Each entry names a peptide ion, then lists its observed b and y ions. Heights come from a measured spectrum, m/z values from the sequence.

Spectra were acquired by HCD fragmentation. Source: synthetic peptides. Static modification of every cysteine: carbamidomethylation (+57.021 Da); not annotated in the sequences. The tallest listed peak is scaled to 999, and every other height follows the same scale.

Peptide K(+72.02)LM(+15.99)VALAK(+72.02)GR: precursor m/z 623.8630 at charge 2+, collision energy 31
175.119 446 y1
232.140 167 y2
314.207 605 b2
432.257 206 y3
461.243 589 b3
467.263 87 y8^2
503.294 402 y4
523.805 19 y9^2
560.311 151 b4
616.378 491 y5
631.348 125 b5
687.415 999 y6
744.432 12 b6
786.483 807 y7
815.470 16 b7
933.519 874 y8
1015.586 9 b8
1046.603 154 y9

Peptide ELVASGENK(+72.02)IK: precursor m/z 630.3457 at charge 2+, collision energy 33
147.113 74 y1
243.134 685 b2
260.197 42 y2
342.202 127 b3
380.714 8 y6^2
413.239 24 b4
424.230 34 y7^2
459.748 10 y8^2
460.313 80 y3
500.271 31 b5
509.282 4 y9^2
557.293 3 b6
574.356 141 y4
703.398 61 y5
760.420 446 y6
847.452 825 y7
918.489 999 y8
1017.557 430 y9
1113.579 5 b10

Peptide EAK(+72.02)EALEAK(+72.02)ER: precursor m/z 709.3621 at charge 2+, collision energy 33
175.119 187 y1
201.087 44 b2
304.162 93 y2
401.203 511 b3
504.278 132 y3
530.246 31 b4
575.315 383 y4
601.283 30 b5
609.322 21 y9^2
704.357 597 y5
714.367 21 b6
817.441 591 y6
888.479 999 y7
1017.521 940 y8
1217.637 128 y9

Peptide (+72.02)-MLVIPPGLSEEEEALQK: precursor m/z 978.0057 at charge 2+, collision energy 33
147.113 27 y1
204.069 70 b1
275.171 28 y2
317.153 999 b2
388.255 23 y3
416.221 454 b3
459.293 30 y4
529.305 14 b4
588.335 17 y5
665.330 61 y12^2
713.857 285 y13^2
717.378 18 y6
846.420 20 y7
975.463 17 y8
1062.495 38 y9
1175.579 11 y10
1232.600 63 y11
1329.653 87 y12
1426.706 521 y13
1539.790 17 y14